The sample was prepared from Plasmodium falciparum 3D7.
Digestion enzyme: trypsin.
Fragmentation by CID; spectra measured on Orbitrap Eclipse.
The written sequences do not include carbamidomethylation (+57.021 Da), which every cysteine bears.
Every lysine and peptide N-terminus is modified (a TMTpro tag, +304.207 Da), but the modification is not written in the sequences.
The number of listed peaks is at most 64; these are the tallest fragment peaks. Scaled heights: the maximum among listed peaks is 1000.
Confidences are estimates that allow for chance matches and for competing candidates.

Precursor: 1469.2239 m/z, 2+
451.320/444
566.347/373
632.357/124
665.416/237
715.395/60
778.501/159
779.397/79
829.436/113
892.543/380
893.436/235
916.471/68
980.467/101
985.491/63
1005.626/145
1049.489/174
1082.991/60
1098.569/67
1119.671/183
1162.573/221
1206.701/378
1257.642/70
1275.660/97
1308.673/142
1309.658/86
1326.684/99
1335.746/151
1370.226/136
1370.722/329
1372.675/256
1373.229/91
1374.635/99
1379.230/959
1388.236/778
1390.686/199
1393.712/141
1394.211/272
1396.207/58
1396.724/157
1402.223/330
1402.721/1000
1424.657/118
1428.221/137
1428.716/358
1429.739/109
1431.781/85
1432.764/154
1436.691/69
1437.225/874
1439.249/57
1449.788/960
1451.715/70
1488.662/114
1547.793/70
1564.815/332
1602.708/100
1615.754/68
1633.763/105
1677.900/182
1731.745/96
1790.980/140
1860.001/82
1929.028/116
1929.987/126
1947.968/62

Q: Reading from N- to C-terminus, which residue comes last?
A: The residue is lysine (K).

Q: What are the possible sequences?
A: PTEM(ox)NSS(ph)LLDNESNLNLVDK
Probability: 0.98

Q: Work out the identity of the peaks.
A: 451.320: y1; 566.347: y2; 632.357: b3; 665.416: y3; 715.395: b4-CH4SO; 778.501: y4; 779.397: b4; 829.436: b5-CH4SO; 892.543: y5; 893.436: b5; 916.471: b6-CH4SO; 980.467: b6; 1005.626: y6; 1049.489: b7-H3PO4; 1119.671: y7; 1162.573: b8-H3PO4; 1206.701: y8; 1275.660: b9-H3PO4; 1335.746: y9; 1390.686: b10-H3PO4; 1424.657: b10-CH4SO; 1431.781: y10-H2O; 1432.764: y10-NH3; 1437.225: precursor-CH4SO++; 1449.788: y10; 1488.662: b10; 1547.793: y11-NH3; 1564.815: y11; 1602.708: b11; 1633.763: b12-H3PO4; 1677.900: y12; 1731.745: b12; 1790.980: y13; 1860.001: y14-H3PO4

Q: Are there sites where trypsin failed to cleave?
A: The peptide contains none.

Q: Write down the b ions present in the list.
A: b3, b4, b5, b6, b10, b11 and b12.

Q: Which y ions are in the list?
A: y1, y2, y3, y4, y5, y6, y7, y8, y9, y10, y11, y12 and y13.

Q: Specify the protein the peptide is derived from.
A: Cation diffusion facilitator family protein, putative (PF3D7_0715900, Q8IBU1), residues 2 to 21.